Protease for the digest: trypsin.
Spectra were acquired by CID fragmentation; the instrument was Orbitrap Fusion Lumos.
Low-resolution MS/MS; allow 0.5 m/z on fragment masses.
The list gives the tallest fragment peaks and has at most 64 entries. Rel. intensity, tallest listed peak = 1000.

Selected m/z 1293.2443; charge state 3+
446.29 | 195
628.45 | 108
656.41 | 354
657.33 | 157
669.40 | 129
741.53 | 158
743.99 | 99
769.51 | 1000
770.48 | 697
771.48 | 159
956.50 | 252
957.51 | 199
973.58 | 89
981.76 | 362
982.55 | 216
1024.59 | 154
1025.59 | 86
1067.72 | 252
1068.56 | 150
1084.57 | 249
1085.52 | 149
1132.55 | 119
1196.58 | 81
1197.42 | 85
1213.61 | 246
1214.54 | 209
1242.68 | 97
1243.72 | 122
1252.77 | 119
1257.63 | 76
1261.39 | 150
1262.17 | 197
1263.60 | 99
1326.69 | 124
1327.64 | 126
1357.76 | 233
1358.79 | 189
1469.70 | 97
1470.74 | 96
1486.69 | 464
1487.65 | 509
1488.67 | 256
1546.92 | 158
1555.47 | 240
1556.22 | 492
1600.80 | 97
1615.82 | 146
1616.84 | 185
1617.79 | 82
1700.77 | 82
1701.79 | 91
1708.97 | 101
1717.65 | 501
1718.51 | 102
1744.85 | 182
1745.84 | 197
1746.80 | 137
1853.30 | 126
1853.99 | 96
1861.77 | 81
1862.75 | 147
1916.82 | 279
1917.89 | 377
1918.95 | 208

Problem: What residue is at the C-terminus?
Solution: Arginine (R).

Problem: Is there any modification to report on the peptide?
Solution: Yes, the peptide bears a TMT 6/10/11-plex tag on the N-terminus, carbamidomethylation on C18 and carbamidomethylation on C21.

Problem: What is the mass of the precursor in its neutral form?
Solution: Evaluating 3 × (m/z − 1.00728) gives 3876.711 Da.

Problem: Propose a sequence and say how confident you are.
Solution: [TMT6plex]-SEPLLPSASMDEEEGDTC[Carbamidomethyl]TIC[Carbamidomethyl]LEQWTNAGDHR (high)

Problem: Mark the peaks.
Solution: y6+ at 669.40, y8+ at 956.50, y9+ at 1084.57, y10+ at 1213.61, y11+ at 1326.69, y12+ at 1486.69, y14+ at 1700.77, y16++ at 981.76, y18++ at 1067.72, y21++ at 1261.39, y27++ at 1555.47, b2+ at 446.29, b4+ at 656.41, b5+ at 769.51, b8+ at 1024.59, b10+ at 1242.68, b11+ at 1357.76, b13+ at 1615.82, b14+ at 1744.85, b16+ at 1916.82, b29-H2O++ at 1717.65, a4+ at 628.45, a5+ at 741.53, y12++ or b12++ at 743.99, b4+ iso1 at 657.33, b8+ iso1 at 1025.59, y9+ iso1 at 1085.52, y10+ iso1 at 1214.54, y11+ iso1 at 1327.64, b11+ iso1 at 1358.79, y12+ iso1 at 1487.65, y14+ iso1 at 1701.79, b14+ iso1 at 1745.84, b16+ iso1 at 1917.89

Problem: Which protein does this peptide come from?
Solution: E3 ubiquitin-protein ligase RFWD3 (RFWD3, Q6PCD5), residues 270 to 301.

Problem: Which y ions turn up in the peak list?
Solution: y6, y8, y9, y10, y11, y12, y14, y16, y18, y21 and y27.

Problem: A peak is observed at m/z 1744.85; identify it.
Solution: m/z 1744.85 is assigned as b14+, that is, the first 14 residues (SEPLLPSASMDEEE), charge 1+.